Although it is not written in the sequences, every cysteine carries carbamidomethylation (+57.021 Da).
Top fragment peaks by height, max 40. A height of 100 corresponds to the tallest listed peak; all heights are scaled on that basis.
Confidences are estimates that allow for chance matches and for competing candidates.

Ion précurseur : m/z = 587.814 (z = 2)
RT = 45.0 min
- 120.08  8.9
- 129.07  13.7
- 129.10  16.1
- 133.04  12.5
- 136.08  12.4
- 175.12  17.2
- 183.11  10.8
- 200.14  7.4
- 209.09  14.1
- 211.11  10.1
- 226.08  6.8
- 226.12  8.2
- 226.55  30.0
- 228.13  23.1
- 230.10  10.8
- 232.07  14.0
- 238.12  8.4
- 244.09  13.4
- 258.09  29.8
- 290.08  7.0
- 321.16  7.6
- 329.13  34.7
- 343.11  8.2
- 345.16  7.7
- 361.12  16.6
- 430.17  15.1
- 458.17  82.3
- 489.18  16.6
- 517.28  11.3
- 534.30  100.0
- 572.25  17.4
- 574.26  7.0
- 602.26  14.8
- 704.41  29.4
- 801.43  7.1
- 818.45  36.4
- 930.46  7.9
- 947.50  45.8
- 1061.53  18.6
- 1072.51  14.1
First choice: INENGIPVYR
Assignment confidence: confident
Other candidates: n/a
Chemical formula: C52H83N15O16 | Theoretical neutral mass: 1173.6142 Da | Intensity explained: 46% | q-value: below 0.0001 | Measured neutral mass: 1173.613 Da | Peptide ends: one end was not made by the enzyme
Annotated peaks:
- 120.08  8.9 ?
- 129.07  13.7 ?
- 129.10  16.1 ?
- 133.04  12.5 ?
- 136.08  12.4 imm(Y)
- 175.12  17.2 y1
- 183.11  10.8 ?
- 200.14  7.4 a2
- 209.09  14.1 ?
- 211.11  10.1 b2-NH3
- 226.08  6.8 int. NE-H2O
- 226.12  8.2 ?
- 226.55  30.0 ?
- 228.13  23.1 b2
- 230.10  10.8 ?
- 232.07  14.0 ?
- 238.12  8.4 ?
- 244.09  13.4 int. NE
- 258.09  29.8 ?
- 290.08  7.0 ?
- 321.16  7.6 y2-NH3
- 329.13  34.7 ?
- 343.11  8.2 ?
- 345.16  7.7 ?
- 361.12  16.6 ?
- 430.17  15.1 ?
- 458.17  82.3 ?
- 489.18  16.6 ?
- 517.28  11.3 y4-NH3
- 534.30  100.0 y4
- 572.25  17.4 ?
- 574.26  7.0 ?
- 602.26  14.8 ?
- 704.41  29.4 y6
- 801.43  7.1 y7-NH3
- 818.45  36.4 y7
- 930.46  7.9 y8-NH3
- 947.50  45.8 y8
- 1061.53  18.6 y9
- 1072.51  14.1 ?

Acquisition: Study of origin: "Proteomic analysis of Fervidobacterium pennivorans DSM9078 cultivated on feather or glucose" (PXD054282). Sample: Fervidobacterium pennivorans DSM 9078. Recorded for this sample: strain: DSM 9078; genome: CP003260. Digest: trypsin. Acquired on Orbitrap Exploris 480.